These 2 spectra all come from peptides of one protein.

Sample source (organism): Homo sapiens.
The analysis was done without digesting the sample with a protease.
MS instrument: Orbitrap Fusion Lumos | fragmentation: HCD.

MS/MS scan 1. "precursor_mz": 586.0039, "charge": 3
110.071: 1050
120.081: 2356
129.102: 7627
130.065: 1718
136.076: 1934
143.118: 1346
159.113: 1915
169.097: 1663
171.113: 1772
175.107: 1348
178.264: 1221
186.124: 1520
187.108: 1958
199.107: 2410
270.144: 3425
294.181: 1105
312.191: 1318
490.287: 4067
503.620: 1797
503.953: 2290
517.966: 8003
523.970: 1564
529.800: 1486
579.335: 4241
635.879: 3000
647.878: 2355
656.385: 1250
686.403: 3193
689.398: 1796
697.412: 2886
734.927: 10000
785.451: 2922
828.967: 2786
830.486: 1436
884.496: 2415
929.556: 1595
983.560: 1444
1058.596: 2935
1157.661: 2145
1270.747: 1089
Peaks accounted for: 175.107 is y2, 294.181 is y6(2+), 830.486 is y8, 929.556 is y9, 1058.596 is y10, 529.800 is y10(2+), 1157.661 is y11, 579.335 is y11(2+), 1270.747 is y12, 635.879 is y12(2+), 686.403 is y13(2+), 734.927 is y14(2+), 490.287 is y14(3+), 785.451 is y15(2+), 523.970 is y15(3+), 828.967 is y16(2+), 187.108 is b2, 169.097 is b2-H2O, 270.144 is b3-H2O, 159.113 is a2, 143.118 is int. LG-CO, 171.113 is int. LG, 186.124 is int. GK, 199.107 is int. TP, 312.191 is int. PTL
Peptide call: VSTPTLVEVSRNLGKVG
Conf.: 99%

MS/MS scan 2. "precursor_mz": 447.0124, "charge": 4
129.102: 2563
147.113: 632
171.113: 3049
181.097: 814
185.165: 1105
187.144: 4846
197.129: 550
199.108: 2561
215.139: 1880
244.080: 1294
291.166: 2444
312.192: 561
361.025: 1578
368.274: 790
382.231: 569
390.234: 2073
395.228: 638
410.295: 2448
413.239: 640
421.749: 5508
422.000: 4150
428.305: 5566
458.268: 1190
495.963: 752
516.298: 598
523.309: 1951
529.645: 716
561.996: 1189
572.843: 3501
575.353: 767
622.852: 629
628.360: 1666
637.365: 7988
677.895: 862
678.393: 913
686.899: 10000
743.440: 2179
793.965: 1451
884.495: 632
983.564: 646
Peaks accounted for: 147.113 is y1, 291.166 is y3, 390.234 is y4, 575.353 is y6, 523.309 is y10(2+), 572.843 is y11(2+), 382.231 is y11(3+), 637.365 is y12(2+), 686.899 is y13(2+), 458.268 is y13(3+), 743.440 is y14(2+), 495.963 is y14(3+), 793.965 is y15(2+), 529.645 is y15(3+), 561.996 is y16(3+), 421.749 is y16(4+), 199.108 is b2, 413.239 is b4, 129.102 is y1-H2O, 628.360 is y12-H2O(2+), 677.895 is y13-H2O(2+), 181.097 is b2-H2O, 395.228 is b4-H2O, 171.113 is a2, 187.144 is int. TL-CO, 197.129 is int. TL-H2O, 215.139 is int. TL, 312.192 is int. PTL, 422.000 is y16(4+)+i, 678.393 is y13-H2O(2+)+i
Peptide call: TPTLVEVSRNLGKVGSK
Conf.: 99%

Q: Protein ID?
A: Albumin (ALB, P02768).

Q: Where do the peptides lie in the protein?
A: VSTPTLVEVSRNLGKVG (442-458), TPTLVEVSRNLGKVGSK (444-460).

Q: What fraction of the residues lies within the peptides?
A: Coverage by residue: 19 of 609 (3%).